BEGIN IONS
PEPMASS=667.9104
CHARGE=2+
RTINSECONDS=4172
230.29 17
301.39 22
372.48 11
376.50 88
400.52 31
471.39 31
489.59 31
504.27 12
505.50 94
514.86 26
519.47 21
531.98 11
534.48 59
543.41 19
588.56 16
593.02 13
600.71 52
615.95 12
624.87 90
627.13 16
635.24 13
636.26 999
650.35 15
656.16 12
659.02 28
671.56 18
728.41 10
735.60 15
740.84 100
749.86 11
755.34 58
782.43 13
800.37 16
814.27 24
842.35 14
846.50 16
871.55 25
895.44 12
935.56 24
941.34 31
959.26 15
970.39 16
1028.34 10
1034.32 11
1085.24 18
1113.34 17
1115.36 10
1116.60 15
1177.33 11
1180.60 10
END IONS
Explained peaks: b1 (301.39); y1 (376.50); b2 (400.52); b3 (471.39); y2 (489.59); b4 (600.71); parent-H2O²⁺ (659.02); y6 (935.56)
Sequence: (+229.16)-AVAEM(+15.99)VLK(+229.16)
Confidence: very likely, 90%
PTMs: a TMT 6/10/11-plex tag on the N-terminus, oxidation on M5 and a TMT 6/10/11-plex tag on K8; Elemental formula: C54[13C]8H109N11[15N]2O16S; Precursor error: +1.3 ppm; Share of listed intensity explained: 14%; Backbone bonds with an ion: 6 of 7; Species: Homo sapiens; Precursor neutral mass: 1333.806 Da

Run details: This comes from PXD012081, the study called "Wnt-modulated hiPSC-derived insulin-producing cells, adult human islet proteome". The sample under study is from Homo sapiens. Sample conditions: run type: fraction series; material: hiPSC-derived pancreatic endocrine cells and adult pancreatic islets (mixed in TMT pool); extract: basic pH reversed-phase peptide fraction. The digestion used trypsin. The fragmentation method was CID, and the measurements were made on Orbitrap Fusion. Fragments were measured at unit resolution, so match them within 0.5 m/z.